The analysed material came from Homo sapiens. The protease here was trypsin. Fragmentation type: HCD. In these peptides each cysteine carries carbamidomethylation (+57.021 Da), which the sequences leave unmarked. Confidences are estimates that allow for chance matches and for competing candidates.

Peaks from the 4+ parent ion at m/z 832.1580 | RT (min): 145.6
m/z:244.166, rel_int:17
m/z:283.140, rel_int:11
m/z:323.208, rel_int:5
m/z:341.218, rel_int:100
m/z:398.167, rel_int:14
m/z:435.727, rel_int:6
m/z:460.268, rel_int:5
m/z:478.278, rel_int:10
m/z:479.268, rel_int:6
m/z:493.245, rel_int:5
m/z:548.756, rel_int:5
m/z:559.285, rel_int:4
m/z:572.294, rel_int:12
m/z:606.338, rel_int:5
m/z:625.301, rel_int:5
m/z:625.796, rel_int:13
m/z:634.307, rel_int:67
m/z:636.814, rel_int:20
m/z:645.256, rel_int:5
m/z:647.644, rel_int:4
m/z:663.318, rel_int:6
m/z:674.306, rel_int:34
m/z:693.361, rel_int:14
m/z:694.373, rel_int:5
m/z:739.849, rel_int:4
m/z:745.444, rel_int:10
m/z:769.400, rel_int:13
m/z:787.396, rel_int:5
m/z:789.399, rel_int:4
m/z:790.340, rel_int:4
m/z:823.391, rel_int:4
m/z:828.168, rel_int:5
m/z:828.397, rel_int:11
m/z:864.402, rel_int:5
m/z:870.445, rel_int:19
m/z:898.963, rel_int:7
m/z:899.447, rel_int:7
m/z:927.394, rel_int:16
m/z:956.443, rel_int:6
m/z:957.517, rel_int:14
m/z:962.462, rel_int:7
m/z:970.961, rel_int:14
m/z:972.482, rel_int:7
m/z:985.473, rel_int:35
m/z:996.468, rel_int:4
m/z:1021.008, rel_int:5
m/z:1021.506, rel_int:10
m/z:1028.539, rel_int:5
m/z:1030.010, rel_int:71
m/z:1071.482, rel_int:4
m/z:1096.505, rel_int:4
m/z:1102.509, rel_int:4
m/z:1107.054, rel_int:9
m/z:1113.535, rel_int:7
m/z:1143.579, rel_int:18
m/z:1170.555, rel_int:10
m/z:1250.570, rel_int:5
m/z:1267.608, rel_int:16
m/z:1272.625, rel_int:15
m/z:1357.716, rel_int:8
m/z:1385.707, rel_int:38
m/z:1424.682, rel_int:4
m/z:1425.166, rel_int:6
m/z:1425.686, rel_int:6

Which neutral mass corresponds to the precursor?
3324.603 Da, i.e. (m/z − 1.00728) × 4.

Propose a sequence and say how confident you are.
1. KFRLEAPDADELPKGEFDPGQDTYQHPPK [almost certain, 99%]

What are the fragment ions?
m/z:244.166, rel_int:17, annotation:y2
m/z:283.140, rel_int:11, annotation:int PGQ
m/z:323.208, rel_int:5, annotation:y3-18
m/z:341.218, rel_int:100, annotation:y3
m/z:398.167, rel_int:14, annotation:int DPGQ
m/z:435.727, rel_int:6, annotation:y7^2+
m/z:460.268, rel_int:5, annotation:y4-18
m/z:478.278, rel_int:10, annotation:y4
m/z:479.268, rel_int:6, annotation:n/a
m/z:493.245, rel_int:5, annotation:y8^2+
m/z:548.756, rel_int:5, annotation:y9-17^2+
m/z:559.285, rel_int:4, annotation:int PKGEF
m/z:572.294, rel_int:12, annotation:b10^2+
m/z:606.338, rel_int:5, annotation:y5
m/z:625.301, rel_int:5, annotation:y11-18^2+
m/z:625.796, rel_int:13, annotation:y11-17^2+
m/z:634.307, rel_int:67, annotation:y11^2+
m/z:636.814, rel_int:20, annotation:b11^2+
m/z:645.256, rel_int:5, annotation:n/a
m/z:647.644, rel_int:4, annotation:y17^3+
m/z:663.318, rel_int:6, annotation:n/a
m/z:674.306, rel_int:34, annotation:n/a
m/z:693.361, rel_int:14, annotation:b12^2+
m/z:694.373, rel_int:5, annotation:n/a
m/z:739.849, rel_int:4, annotation:n/a
m/z:745.444, rel_int:10, annotation:n/a
m/z:769.400, rel_int:13, annotation:y6
m/z:787.396, rel_int:5, annotation:n/a
m/z:789.399, rel_int:4, annotation:n/a
m/z:790.340, rel_int:4, annotation:n/a
m/z:823.391, rel_int:4, annotation:n/a
m/z:828.168, rel_int:5, annotation:n/a
m/z:828.397, rel_int:11, annotation:n/a
m/z:864.402, rel_int:5, annotation:n/a
m/z:870.445, rel_int:19, annotation:y7
m/z:898.963, rel_int:7, annotation:b16^2+
m/z:899.447, rel_int:7, annotation:n/a
m/z:927.394, rel_int:16, annotation:n/a
m/z:956.443, rel_int:6, annotation:n/a
m/z:957.517, rel_int:14, annotation:b8
m/z:962.462, rel_int:7, annotation:n/a
m/z:970.961, rel_int:14, annotation:y17^2+
m/z:972.482, rel_int:7, annotation:n/a
m/z:985.473, rel_int:35, annotation:y8
m/z:996.468, rel_int:4, annotation:n/a
m/z:1021.008, rel_int:5, annotation:b18-18^2+
m/z:1021.506, rel_int:10, annotation:b18-17^2+
m/z:1028.539, rel_int:5, annotation:n/a
m/z:1030.010, rel_int:71, annotation:b18^2+
m/z:1071.482, rel_int:4, annotation:n/a
m/z:1096.505, rel_int:4, annotation:y9-17
m/z:1102.509, rel_int:4, annotation:n/a
m/z:1107.054, rel_int:9, annotation:b20^2+
m/z:1113.535, rel_int:7, annotation:y9
m/z:1143.579, rel_int:18, annotation:b10
m/z:1170.555, rel_int:10, annotation:y10
m/z:1250.570, rel_int:5, annotation:y11-17
m/z:1267.608, rel_int:16, annotation:y11
m/z:1272.625, rel_int:15, annotation:b11
m/z:1357.716, rel_int:8, annotation:a12
m/z:1385.707, rel_int:38, annotation:b12
m/z:1424.682, rel_int:4, annotation:b25^2+
m/z:1425.166, rel_int:6, annotation:n/a
m/z:1425.686, rel_int:6, annotation:n/a

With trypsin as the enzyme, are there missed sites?
Number missed: 3, directly after K1, R3 and K14.

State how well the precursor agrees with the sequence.
Theoretical m/z = 832.1586, thus error = -0.7 ppm.